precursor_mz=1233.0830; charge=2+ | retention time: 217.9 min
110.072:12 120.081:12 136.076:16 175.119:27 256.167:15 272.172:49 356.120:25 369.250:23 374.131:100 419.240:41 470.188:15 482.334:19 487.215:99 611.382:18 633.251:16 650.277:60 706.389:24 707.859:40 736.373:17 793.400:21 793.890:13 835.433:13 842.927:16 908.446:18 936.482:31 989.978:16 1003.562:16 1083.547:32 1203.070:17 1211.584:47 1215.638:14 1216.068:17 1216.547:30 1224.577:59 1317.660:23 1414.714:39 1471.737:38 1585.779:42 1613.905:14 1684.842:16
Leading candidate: [+43.0058]-GSEGLYMVNGPPHFTESTVFPR
Match probability: 0.99
Molecular formula: C110H161N29O34S; Error: +1.3 ppm; Explained intensity: 76%; Protein: Eukaryotic translation initiation factor 2A (EIF2A, Q9BY44); Measured neutral mass: 2464.151 Da
Interpreted peaks:
mz,ion
110.072,H immonium
120.081,F immonium
136.076,Y immonium
175.119,y(1)
272.172,y(2)
356.120,b(4)-H2O
374.131,b(4)
419.240,y(3)
487.215,b(5)
650.277,b(6)
706.389,y(6)
707.859,y(12)^2+
736.373,y(13)^2+
793.400,y(14)^2+
835.433,y(7)
842.927,y(15)^2+
908.446,y(16)^2+
936.482,y(8)
989.978,y(17)^2+
1083.547,y(9)
1224.577,prec-NH3^2+
1317.660,y(11)
1414.714,y(12)
1471.737,y(13)
1585.779,y(14)
1684.842,y(15)

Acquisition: Source organism: Homo sapiens. Conditions of this sample: material: cell line; strain: SNU119. The digest was prepared with trypsin. Fragmentation method: HCD.